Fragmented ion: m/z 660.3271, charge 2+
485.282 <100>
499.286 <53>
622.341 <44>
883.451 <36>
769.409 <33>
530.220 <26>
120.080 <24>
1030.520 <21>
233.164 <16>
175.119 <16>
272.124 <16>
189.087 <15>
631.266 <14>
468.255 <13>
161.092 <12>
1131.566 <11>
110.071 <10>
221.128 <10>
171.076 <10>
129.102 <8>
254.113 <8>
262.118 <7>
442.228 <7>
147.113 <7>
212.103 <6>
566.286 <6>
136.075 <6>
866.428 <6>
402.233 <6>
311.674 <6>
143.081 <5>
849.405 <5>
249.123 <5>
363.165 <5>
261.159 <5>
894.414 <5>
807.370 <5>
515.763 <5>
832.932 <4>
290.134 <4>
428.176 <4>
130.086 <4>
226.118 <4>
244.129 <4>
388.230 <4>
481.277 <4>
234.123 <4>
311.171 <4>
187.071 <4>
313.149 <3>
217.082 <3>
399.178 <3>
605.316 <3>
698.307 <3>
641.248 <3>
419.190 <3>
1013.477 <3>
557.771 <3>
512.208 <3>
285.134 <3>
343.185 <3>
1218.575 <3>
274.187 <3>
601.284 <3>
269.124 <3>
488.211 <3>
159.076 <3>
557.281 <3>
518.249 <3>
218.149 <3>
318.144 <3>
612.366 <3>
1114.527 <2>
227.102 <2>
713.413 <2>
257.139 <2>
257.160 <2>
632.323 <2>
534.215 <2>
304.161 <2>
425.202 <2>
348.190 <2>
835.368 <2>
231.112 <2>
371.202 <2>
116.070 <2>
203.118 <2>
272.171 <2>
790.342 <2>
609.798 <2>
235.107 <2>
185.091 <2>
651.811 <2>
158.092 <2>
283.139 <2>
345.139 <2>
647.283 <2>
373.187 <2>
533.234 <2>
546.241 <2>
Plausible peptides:
#1 TSTFNFHPNVR: near certain
Modifications: none; Theoretical neutral mass: 1318.6418 Da; Mass error: -1.7 ppm; Explained intensity: 64%; Protein: U5 small nuclear ribonucleoprotein 200 kDa helicase (SNRNP200, O75643); Taxon: Homo sapiens; Precursor neutral mass: 1318.640 Da
Labelled peaks:
175.119,y1
274.187,y2
388.230,y3
485.282,y4
622.341,y5
311.674,y5^2
769.409,y6
883.451,y7
442.228,y7^2
1030.520,y8
515.763,y8^2
1131.566,y9
566.286,y9^2
609.798,y10^2
189.087,b2
290.134,b3
698.307,b6
835.368,b7
158.092,y1-NH3
257.160,y2-NH3
371.202,y3-NH3
468.255,y4-NH3
605.316,y5-NH3
866.428,y7-NH3
557.281,y9-H2O^2
557.771,y9-NH3^2
601.284,y10-NH3^2
171.076,b2-H2O
272.124,b3-H2O
419.190,b4-H2O
533.234,b5-H2O
534.215,b5-NH3
161.092,a2
651.811,prec-NH3^2
212.103,int(PN)
221.128,int(TF-CO)
231.112,int(TF-H2O)
234.123,int(FN-CO)
249.123,int(TF)
257.139,int(FH-CO)
262.118,int(FN)
285.134,int(FH)
311.171,int(PNV)
363.165,int(TFN)
399.178,int(NFH)
546.241,int(FNFH)
110.071,imm(H)
120.080,imm(F)

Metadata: The sample was sourced from Homo sapiens. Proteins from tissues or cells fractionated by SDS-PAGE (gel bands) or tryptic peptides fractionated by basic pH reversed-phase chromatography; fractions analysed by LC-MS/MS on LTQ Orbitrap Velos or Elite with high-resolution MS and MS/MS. The sample: clinical group: histologically normal; time: adult; material: B cells; extract: basic reversed-phase peptide fractionation; method: basic reversed-phase fractionation, LTQ Orbitrap Elite; fraction: 13. Fragmentation was carried out by HCD.